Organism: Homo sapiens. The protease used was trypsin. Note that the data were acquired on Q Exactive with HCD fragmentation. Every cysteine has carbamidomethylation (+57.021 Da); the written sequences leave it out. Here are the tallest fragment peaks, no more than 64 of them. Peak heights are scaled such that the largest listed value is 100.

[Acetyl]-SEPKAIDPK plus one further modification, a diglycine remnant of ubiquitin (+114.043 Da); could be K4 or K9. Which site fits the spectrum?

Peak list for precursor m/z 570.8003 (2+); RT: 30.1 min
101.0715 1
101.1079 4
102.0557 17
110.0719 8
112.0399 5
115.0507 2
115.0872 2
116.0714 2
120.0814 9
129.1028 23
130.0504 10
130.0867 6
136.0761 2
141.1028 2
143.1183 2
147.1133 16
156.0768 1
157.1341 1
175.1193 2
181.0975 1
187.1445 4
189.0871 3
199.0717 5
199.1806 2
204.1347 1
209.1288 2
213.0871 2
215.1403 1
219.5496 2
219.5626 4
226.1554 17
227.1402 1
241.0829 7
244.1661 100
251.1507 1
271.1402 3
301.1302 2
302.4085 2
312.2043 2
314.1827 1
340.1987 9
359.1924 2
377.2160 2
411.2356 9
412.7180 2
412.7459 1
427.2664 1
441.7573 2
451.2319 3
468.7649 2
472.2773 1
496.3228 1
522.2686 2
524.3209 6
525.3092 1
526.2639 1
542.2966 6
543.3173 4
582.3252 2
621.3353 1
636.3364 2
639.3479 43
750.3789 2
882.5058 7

So it is K4: [Acetyl]-SEPK[GG]AIDPK. Evidence: y1 at 147.1133, y2 at 244.1661 and y5 at 543.3173. Fits K4. Does not fit K9.

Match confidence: 0.99
Annotation: 244.1661 = y2, 639.3479 = internal PK[GG]AID, 129.1028 = y1-H2O, 102.0557 = a1, 226.1554 = y2-H2O, 147.1133 = y1, 130.0504 = b1, 411.2356 = internal PK[GG]A, 340.1987 = internal PK[GG], 882.5058 = y7, 241.0829 = b2-H2O, 524.3209 = internal PK[GG]AI, 130.0867 = y1-NH3, 542.2966 = internal K[GG]AID, 543.3173 = y5, 101.1079 = K immonium, 441.7573 = y7++, 359.1924 = y3, 312.2043 = internal PK[GG]-CO, 213.0871 = internal DP, 314.1827 = internal K[GG]A, 472.2773 = y4, 525.3092 = y5-H2O, 227.1402 = y2-NH3, 427.2664 = internal K[GG]AI